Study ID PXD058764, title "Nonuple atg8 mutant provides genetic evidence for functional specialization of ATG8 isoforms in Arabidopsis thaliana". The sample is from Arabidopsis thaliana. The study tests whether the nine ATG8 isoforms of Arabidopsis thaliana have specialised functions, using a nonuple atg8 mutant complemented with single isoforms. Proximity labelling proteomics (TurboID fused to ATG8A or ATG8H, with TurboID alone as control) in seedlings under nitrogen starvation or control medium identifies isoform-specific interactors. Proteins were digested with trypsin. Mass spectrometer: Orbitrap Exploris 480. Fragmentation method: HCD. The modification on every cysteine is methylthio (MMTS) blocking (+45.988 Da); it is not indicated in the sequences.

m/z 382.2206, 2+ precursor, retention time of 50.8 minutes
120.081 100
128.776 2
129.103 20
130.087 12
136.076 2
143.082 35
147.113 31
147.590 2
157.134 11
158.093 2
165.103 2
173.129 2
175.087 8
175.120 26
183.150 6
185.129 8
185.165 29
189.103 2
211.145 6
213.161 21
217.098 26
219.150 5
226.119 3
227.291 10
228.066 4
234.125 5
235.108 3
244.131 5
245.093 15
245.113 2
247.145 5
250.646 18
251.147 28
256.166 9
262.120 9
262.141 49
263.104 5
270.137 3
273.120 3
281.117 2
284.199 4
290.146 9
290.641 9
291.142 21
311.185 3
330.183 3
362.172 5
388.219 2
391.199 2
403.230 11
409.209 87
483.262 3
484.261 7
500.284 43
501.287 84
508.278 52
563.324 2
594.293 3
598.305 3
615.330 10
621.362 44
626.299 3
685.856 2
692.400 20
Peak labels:
  120.081 immonium F
  129.103 y1-H2O
  130.087 y1-NH3
  143.082 b2
  147.113 y1
  157.134 AL-CO internal
  185.129 AL internal
  185.165 LV-CO internal
  213.161 LV internal
  219.150 VF-CO internal
  235.108 FD-CO internal
  244.131 y2-H2O
  245.113 y2-NH3
  247.145 VF internal
  256.166 b3
  262.141 y2
  263.104 FD internal
  284.199 ALV internal
  311.185 y5(2+)
  362.172 VFD internal
  391.199 y3-H2O
  409.209 y3
  508.278 y4
  621.362 y5
  692.400 y6
Best candidate: AALVFDK
Conf.: 0.99
Elemental formula: C36H58N8O10; Error: -1.2 ppm; Measured neutral mass: 762.427 Da